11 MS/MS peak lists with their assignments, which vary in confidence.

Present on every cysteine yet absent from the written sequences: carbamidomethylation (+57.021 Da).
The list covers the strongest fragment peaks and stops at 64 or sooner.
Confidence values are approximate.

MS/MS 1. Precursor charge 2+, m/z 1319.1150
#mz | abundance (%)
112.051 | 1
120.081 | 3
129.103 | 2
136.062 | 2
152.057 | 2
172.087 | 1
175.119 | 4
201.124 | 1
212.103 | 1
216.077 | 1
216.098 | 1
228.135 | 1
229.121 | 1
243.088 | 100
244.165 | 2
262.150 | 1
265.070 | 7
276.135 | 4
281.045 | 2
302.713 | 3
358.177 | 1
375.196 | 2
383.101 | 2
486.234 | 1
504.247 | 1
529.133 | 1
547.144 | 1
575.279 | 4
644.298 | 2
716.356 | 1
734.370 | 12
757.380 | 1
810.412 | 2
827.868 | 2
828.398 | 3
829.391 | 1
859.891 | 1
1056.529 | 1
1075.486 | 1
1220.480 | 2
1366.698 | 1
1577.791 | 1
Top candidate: EVFQVQSGSPNPNVEVAIS(ph)PSSER
Chance of being right: 0.90
Also possible: -
Modified residues: phosphorylation on S19
Elemental formula: C109H174N31O43P
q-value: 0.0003
Order not shown by the fragments: E1-V2, F3-Q4, V5-S19, P20-E23
Peak assignments: 575.279 -> y5; 175.119 -> y1; 120.081 -> imm. F; 644.298 -> y6-H3PO4; 504.247 -> b4; 829.391 -> y15-H2O^2; 229.121 -> b2; 201.124 -> a2; 757.380 -> y7-H3PO4; 358.177 -> b3-H2O; 486.234 -> b4-H2O; 1366.698 -> y13-H3PO4; 1056.529 -> y10-H3PO4; 1577.791 -> y15-H3PO4

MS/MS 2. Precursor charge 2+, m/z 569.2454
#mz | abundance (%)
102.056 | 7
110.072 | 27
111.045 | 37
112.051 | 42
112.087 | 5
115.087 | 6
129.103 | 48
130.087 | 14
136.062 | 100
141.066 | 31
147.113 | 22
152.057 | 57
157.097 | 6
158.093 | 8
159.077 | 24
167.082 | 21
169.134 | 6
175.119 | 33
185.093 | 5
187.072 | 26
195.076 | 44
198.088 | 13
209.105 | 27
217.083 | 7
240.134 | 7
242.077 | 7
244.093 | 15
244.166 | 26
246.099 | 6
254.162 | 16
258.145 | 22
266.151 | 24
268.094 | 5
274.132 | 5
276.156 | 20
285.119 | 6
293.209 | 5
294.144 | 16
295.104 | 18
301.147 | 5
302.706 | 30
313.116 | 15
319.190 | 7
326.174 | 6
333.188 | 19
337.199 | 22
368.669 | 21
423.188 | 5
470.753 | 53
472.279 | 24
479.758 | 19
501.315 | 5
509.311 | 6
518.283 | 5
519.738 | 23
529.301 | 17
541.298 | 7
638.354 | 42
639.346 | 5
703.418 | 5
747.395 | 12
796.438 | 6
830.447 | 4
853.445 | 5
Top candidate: ADGSAPS(ph)PVEK
Chance of being right: 0.99
Also possible: -
Modified residues: phosphorylation on S7
Elemental formula: C44H73N12O21P
Order not shown by the fragments: A1-D2, S4-A5, P6-S7, P8-V9
Peak assignments: 129.103 -> y1-H2O; 638.354 -> y6-H3PO4; 187.072 -> b2; 472.279 -> y4; 159.077 -> a2; 147.113 -> y1; 258.145 -> y2-H2O; 368.669 -> y6^2; 276.156 -> y2; 244.093 -> b3; 313.116 -> b4-H2O; 130.087 -> y1-NH3; 541.298 -> y5-H3PO4; 102.056 -> imm. E; 326.174 -> int. PVE; 853.445 -> y9-H3PO4

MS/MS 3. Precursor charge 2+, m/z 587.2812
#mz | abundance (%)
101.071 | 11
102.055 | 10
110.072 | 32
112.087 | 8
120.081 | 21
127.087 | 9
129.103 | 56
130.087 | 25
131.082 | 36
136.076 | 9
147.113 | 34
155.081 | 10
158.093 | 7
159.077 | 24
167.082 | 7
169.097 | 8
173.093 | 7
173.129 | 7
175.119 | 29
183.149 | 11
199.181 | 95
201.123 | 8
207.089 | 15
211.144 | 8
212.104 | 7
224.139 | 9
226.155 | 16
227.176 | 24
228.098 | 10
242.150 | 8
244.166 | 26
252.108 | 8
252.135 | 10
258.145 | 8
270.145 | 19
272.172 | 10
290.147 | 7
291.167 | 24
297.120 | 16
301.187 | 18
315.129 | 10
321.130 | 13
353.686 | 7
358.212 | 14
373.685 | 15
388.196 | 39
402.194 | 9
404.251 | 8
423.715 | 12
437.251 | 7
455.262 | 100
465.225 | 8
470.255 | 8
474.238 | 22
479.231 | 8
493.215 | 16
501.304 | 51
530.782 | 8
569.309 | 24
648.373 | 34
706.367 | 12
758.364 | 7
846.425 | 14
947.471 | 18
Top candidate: SASS(ph)IFPLGSK
Chance of being right: 0.50
Also possible: SAS(ph)SIFPLGSK 0.45
Peak assignments, taking the likeliest candidate: 129.103 -> y1-H2O; 501.304 -> y5; 131.082 -> a2; 648.373 -> y6; 147.113 -> y1; 130.087 -> y1-NH3; 291.167 -> y3; 159.077 -> b2; 120.081 -> imm. F; 358.212 -> int. IFP; 228.098 -> b3-H2O; 315.129 -> b4-H3PO4; 258.145 -> int. LGS; 242.150 -> y5-H2O^2; 404.251 -> y4

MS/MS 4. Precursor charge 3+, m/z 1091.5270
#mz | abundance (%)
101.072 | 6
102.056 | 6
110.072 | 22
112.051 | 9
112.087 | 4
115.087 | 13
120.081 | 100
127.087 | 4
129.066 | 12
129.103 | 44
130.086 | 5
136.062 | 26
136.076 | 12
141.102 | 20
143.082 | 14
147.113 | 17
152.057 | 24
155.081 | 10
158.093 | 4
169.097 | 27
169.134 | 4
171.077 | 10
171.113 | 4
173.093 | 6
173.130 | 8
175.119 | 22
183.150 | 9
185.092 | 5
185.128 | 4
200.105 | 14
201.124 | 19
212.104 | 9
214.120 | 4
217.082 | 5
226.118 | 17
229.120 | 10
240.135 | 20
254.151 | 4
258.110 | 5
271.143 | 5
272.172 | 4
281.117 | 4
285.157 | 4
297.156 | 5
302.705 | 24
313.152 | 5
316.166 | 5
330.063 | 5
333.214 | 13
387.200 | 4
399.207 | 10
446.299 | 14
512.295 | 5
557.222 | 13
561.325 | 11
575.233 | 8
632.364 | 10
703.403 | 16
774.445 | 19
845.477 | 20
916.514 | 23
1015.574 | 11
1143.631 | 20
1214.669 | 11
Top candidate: STSEST(ph)PTPTTPAFAATATSAAGAVAAAAADLSVK
Chance of being right: 0.25
Also possible: STSESTPT(ph)PTTPAFAATATSAAGAVAAAAADLSVK 0.15; STSESTPTPTT(ph)PAFAATATSAAGAVAAAAADLSVK 0.10; S(ph)TSESTPTPTTPAFAATATSAAGAVAAAAADLSVK 0.10
Peak assignments, taking the likeliest candidate: 120.081 -> imm. F; 129.103 -> y1-H2O; 916.514 -> y10; 1143.631 -> y13; 845.477 -> y9; 774.445 -> y8; 147.113 -> y1; 703.403 -> y7; 446.299 -> y4; 200.105 -> int. AAG; 333.214 -> y3; 561.325 -> y5; 1015.574 -> y11; 1214.669 -> y14; 171.077 -> b2-H2O; 632.364 -> y6; 575.233 -> b6-H3PO4; 102.056 -> imm. E; 271.143 -> int. AAGA; 258.110 -> b3-H2O; 316.166 -> int. PAF; 130.086 -> y1-NH3; 285.157 -> int. AAAA; 214.120 -> int. AAA

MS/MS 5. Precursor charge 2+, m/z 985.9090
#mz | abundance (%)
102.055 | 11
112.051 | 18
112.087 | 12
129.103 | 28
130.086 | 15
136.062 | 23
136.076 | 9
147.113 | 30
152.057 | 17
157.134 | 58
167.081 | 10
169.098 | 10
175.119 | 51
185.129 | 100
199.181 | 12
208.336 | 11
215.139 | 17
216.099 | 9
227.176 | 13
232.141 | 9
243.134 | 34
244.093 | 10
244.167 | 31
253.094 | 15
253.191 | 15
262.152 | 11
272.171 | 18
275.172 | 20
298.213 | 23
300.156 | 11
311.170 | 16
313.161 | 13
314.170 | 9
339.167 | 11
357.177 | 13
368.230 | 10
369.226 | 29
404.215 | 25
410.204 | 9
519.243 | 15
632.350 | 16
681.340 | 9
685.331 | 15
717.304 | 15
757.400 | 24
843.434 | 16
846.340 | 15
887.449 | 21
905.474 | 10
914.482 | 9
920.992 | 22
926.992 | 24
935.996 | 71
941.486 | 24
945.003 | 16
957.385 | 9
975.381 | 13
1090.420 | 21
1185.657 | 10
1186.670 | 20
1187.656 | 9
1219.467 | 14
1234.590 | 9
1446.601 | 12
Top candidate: ALLEGGLEDEES(ph)EDEGAK
Chance of being right: 0.99
Also possible: -
Modified residues: phosphorylation on S12
Elemental formula: C77H124N19O39P
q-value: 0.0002
Order not shown by the fragments: A1-L2, E4-E13, G16-A17
Peak assignments: 185.129 -> b2; 157.134 -> a2; 147.113 -> y1; 129.103 -> y1-H2O; 404.215 -> y4; 298.213 -> b3; 1090.420 -> y10-H3PO4; 275.172 -> y3; 130.086 -> y1-NH3; 717.304 -> y7-H3PO4; 519.243 -> y5; 1219.467 -> y11-H3PO4; 357.177 -> int. LEGG; 1446.601 -> y14-H3PO4; 300.156 -> int. LEG; 102.055 -> imm. E; 244.093 -> int. EGG

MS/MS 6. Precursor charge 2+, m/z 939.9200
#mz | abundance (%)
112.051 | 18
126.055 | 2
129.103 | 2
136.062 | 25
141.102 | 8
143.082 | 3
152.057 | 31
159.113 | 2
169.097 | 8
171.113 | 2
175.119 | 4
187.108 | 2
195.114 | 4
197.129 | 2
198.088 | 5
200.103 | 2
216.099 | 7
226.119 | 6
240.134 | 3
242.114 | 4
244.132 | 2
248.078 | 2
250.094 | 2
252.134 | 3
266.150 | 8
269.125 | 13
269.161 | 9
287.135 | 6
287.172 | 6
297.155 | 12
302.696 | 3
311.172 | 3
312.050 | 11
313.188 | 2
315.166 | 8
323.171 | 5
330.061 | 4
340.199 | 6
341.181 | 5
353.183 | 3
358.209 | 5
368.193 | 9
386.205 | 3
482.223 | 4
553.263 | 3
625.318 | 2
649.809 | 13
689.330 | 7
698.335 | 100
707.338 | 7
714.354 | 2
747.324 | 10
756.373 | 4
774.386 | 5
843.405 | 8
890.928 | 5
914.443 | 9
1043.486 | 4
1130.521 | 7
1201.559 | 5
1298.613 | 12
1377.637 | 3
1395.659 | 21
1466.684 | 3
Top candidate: AGSVAPPASEAS(ph)GGGGGGAVSR
Chance of being right: 0.75
Also possible: AGSVAPPASEASGGGGGGAVS(ph)R 0.25
Peak assignments, taking the likeliest candidate: 698.335 -> y17-H3PO4^2; 1395.659 -> y17-H3PO4; 649.809 -> y16-H3PO4^2; 1298.613 -> y16-H3PO4; 297.155 -> b4-H2O; 747.324 -> y17^2; 368.193 -> b5-H2O; 914.443 -> y12-H3PO4; 315.166 -> b4; 266.150 -> int. APP; 141.102 -> int. AP-CO; 169.097 -> int. AP; 843.405 -> y11-H3PO4; 216.099 -> b3; 1130.521 -> y14-H3PO4; 287.172 -> a4; 1201.559 -> y15-H3PO4; 198.088 -> b3-H2O; 358.209 -> a5; 774.386 -> y10; 890.928 -> precursor-H3PO4^2; 175.119 -> y1; 756.373 -> y10-H2O; 1043.486 -> y13-H3PO4; 482.223 -> int. PPASE; 195.114 -> int. PP; 386.205 -> b5; 353.183 -> int. PPAS; 1466.684 -> y18-H3PO4; 553.263 -> int. PPASEA; 159.113 -> int. SV-CO; 187.108 -> int. SV; 171.113 -> int. VA

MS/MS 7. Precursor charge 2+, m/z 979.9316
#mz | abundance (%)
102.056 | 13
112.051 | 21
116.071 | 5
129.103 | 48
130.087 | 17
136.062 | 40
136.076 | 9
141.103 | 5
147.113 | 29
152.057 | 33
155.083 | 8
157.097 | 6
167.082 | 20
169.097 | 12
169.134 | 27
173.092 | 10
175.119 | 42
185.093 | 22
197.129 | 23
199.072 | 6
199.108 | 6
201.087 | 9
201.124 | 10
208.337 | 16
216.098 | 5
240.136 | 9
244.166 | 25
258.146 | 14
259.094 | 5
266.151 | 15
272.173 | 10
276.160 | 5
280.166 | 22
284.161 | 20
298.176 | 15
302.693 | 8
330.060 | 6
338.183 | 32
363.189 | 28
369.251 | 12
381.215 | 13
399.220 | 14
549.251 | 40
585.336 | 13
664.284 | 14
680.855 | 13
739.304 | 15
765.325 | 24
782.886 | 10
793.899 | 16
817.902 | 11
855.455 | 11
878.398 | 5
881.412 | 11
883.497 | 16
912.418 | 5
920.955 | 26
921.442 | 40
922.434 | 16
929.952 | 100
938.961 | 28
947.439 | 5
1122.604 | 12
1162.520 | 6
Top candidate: VPSLTNSSQS(ph)ITDGESEK
Chance of being right: 0.70
Also possible: VPSLTNSS(ph)QSITDGESEK 0.25
Peak assignments, taking the likeliest candidate: 129.103 -> y1-H2O; 549.251 -> y5; 147.113 -> y1; 363.189 -> y3; 169.134 -> a2; 765.325 -> y7; 197.129 -> b2; 280.166 -> int. PSL-H2O; 284.161 -> b3; 130.087 -> y1-NH3; 266.151 -> b3-H2O; 298.176 -> int. PSL; 664.284 -> y6; 258.146 -> y2-H2O; 102.056 -> imm. E; 881.412 -> y17-H3PO4^2; 1162.520 -> y11-H3PO4; 878.398 -> y8; 947.439 -> y9-H3PO4; 276.160 -> y2

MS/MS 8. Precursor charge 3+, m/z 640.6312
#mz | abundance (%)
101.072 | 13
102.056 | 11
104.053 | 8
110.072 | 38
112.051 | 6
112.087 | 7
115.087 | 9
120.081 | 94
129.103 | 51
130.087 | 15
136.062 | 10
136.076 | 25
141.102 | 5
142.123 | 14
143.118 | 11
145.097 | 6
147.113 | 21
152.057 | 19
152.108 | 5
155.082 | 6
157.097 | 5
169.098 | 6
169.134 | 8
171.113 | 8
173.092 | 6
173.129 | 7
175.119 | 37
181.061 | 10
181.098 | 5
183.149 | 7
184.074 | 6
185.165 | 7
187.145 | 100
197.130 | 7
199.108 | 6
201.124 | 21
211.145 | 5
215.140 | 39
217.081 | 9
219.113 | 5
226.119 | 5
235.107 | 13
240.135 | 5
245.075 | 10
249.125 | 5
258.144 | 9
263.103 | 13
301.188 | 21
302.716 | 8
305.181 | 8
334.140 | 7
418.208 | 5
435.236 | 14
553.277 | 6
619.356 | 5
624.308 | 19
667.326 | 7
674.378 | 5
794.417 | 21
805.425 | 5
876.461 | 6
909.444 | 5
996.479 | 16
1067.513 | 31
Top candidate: KKSSPMMPT(ph)FM(ox)VSAPGK
Chance of being right: 0.15
Also possible: LTDEFANDFNKGFDSAK isolated at M+1 0.10; KKSSPMM(ox)PT(ph)FMVSAPGK 0.10; KKSS(ph)PM(ox)MPTFMVSAPGK 0.10
Peak assignments, taking the likeliest candidate: 120.081 -> imm. F; 129.103 -> b2^2; 301.188 -> y3; 147.113 -> y1; 130.087 -> y1-NH3; 258.144 -> int. VSA; 104.053 -> imm. M; 418.208 -> y8-NH3^2; 226.119 -> int. APG; 240.135 -> int. VSA-H2O

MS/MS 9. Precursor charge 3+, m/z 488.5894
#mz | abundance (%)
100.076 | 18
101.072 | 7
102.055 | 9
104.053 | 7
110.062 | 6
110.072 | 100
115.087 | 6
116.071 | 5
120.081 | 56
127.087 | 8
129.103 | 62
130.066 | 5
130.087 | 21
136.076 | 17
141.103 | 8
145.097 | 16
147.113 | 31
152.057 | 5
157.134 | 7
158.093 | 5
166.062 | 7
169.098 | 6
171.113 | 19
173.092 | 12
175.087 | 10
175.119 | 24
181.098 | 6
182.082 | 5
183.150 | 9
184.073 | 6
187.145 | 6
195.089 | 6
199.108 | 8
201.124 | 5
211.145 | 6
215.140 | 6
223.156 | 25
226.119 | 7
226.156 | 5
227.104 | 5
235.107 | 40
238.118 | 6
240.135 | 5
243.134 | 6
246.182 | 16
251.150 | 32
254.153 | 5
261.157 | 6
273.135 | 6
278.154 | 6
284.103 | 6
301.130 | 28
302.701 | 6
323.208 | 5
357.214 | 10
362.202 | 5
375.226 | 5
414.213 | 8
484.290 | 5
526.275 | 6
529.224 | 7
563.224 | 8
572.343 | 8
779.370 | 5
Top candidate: DFYHLAAGTIEVK
Chance of being right: 0.90
Also possible: -
Modified residues: none
Elemental formula: C68H102N16O20
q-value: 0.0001
Order not shown by the fragments: D1-H4, L5-I10
Peak assignments: 110.072 -> imm. H; 129.103 -> y1-H2O; 120.081 -> imm. F; 235.107 -> a2; 147.113 -> y1; 130.087 -> y1-NH3; 136.076 -> imm. Y; 246.182 -> y2; 357.214 -> y3-H2O; 102.055 -> imm. E; 414.213 -> int. YHL; 563.224 -> b4; 375.226 -> y3

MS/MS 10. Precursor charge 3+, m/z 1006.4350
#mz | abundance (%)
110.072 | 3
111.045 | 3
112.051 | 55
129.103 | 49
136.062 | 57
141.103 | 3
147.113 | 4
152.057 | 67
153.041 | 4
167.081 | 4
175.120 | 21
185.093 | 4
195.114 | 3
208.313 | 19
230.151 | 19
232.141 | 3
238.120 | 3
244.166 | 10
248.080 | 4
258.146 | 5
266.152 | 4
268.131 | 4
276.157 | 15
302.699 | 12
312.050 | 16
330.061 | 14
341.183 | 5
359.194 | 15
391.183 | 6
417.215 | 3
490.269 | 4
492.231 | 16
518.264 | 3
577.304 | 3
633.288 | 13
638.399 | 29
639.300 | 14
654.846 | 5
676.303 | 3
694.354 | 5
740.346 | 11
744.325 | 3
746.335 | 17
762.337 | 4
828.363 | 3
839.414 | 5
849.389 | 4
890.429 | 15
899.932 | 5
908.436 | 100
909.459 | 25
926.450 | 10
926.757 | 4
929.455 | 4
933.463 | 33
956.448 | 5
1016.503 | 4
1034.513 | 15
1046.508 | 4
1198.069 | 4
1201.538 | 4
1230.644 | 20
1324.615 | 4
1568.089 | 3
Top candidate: TKEGNTDPSSTS(ph)HPTS(ph)PVTPTSASSLDR
Chance of being right: 0.30
Also possible: TKEGNTDPS(ph)STSHPTS(ph)PVTPTSASSLDR 0.15; TKEGNTDPSS(ph)TSHPTS(ph)PVTPTSASSLDR 0.10; TKEGNTDPSSTSHPT(ph)S(ph)PVTPTSASSLDR 0.10
Peak assignments, taking the likeliest candidate: 933.463 -> y9; 175.120 -> y1; 1230.644 -> y12; 230.151 -> b2; 746.335 -> b7; 1034.513 -> y10; 359.194 -> b3; 341.183 -> b3-H2O; 1016.503 -> y10-H2O; 490.269 -> y4; 577.304 -> y5; 110.072 -> imm. H

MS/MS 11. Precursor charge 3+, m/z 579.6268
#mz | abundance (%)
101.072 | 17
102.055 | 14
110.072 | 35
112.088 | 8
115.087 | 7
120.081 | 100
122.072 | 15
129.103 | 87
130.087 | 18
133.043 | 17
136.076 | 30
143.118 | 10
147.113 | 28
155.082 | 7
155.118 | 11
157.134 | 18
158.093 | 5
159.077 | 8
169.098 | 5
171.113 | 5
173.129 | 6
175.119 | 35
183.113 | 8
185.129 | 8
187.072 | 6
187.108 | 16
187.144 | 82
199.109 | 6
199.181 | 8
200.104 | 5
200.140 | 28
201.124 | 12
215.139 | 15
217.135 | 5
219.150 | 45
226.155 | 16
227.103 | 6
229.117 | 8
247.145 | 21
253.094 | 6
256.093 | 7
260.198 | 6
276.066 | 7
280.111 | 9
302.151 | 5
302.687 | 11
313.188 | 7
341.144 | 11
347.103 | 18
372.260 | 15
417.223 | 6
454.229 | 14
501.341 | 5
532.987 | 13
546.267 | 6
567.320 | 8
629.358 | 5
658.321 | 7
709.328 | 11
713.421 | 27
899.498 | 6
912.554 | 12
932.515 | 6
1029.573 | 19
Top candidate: TLADCFPGFVEQPKK
Chance of being right: 0.90
Also possible: -
Modified residues: only the fixed ones
Elemental formula: C79H121N19O23S
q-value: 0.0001
Order not shown by the fragments: T1-L2, A3-F6, G8-V10, E11-Q12, P13-K14
Peak assignments: 120.081 -> imm. F; 129.103 -> y1-H2O; 187.144 -> a2; 147.113 -> y1; 1029.573 -> y9; 347.103 -> int. ADC; 130.087 -> y1-NH3; 101.072 -> imm. Q; 133.043 -> imm. C(cam); 215.139 -> b2; 372.260 -> y3; 102.055 -> imm. E; 454.229 -> int. VEQP; 658.321 -> int. PGFVEQ; 932.515 -> y8; 629.358 -> y5; 302.151 -> int. FPG

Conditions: The sample was prepared from Neurospora crassa. Digest: trypsin. MS used: Q Exactive.